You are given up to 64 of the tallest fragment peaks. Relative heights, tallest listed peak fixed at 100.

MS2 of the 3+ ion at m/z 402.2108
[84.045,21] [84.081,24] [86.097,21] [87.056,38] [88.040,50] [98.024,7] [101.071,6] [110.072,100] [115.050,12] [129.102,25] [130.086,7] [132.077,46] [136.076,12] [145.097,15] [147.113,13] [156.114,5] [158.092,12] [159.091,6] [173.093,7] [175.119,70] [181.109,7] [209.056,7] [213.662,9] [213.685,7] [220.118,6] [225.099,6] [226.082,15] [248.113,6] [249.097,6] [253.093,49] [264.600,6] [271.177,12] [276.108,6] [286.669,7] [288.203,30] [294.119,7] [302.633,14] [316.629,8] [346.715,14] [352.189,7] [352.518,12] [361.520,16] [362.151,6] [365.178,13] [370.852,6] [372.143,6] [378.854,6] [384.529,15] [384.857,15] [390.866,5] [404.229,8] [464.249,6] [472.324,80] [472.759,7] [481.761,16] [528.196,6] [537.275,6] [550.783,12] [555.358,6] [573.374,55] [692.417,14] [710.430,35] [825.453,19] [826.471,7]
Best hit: NQHDHTALLR
ID confidence: very high, 99%
Modified residues: none
Calculated mass: 1203.6109 Da
Precursor mass error: -0.2 ppm
Matched intensity: 65%
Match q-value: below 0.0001
Species: Dreissena polymorpha
Measured neutral mass: 1203.611 Da
Fragment matches:
[84.045,21][imm. Q-NH3] [84.081,24][?] [86.097,21][imm. L/I] [87.056,38][a1+] [88.040,50][imm. D] [98.024,7][?] [101.071,6][imm. Q] [110.072,100][imm. H] [115.050,12][?] [129.102,25][?] [130.086,7][?] [132.077,46][?] [136.076,12][?] [145.097,15][int TA-CO] [147.113,13][?] [156.114,5][?] [158.092,12][y1-NH3+] [159.091,6][?] [173.093,7][int TA] [175.119,70][y1+] [181.109,7][?] [209.056,7][?] [213.662,9][?] [213.685,7][?] [220.118,6][?] [225.099,6][b2-H2O+] [226.082,15][b2-NH3+] [248.113,6][?] [249.097,6][?] [253.093,49][int HD] [264.600,6][?] [271.177,12][y2-NH3+] [276.108,6][?] [286.669,7][?] [288.203,30][y2+] [294.119,7][?] [302.633,14][?] [316.629,8][b5++] [346.715,14][y6-H2O++] [352.189,7][?] [352.518,12][?] [361.520,16][?] [362.151,6][?] [365.178,13][?] [370.852,6][?] [372.143,6][?] [378.854,6][?] [384.529,15][?] [384.857,15][?] [390.866,5][?] [404.229,8][y7-H2O++] [464.249,6][?] [472.324,80][y4+] [472.759,7][y8-H2O++] [481.761,16][y8++] [528.196,6][?] [537.275,6][y9-NH3++] [550.783,12][?] [555.358,6][y5-H2O+] [573.374,55][y5+] [692.417,14][y6-H2O+] [710.430,35][y6+] [825.453,19][y7+] [826.471,7][?]

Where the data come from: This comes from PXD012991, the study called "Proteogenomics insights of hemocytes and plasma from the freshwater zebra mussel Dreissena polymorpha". Taxon: Dreissena polymorpha. Enzyme used for proteolysis: trypsin. The data come from Q Exactive.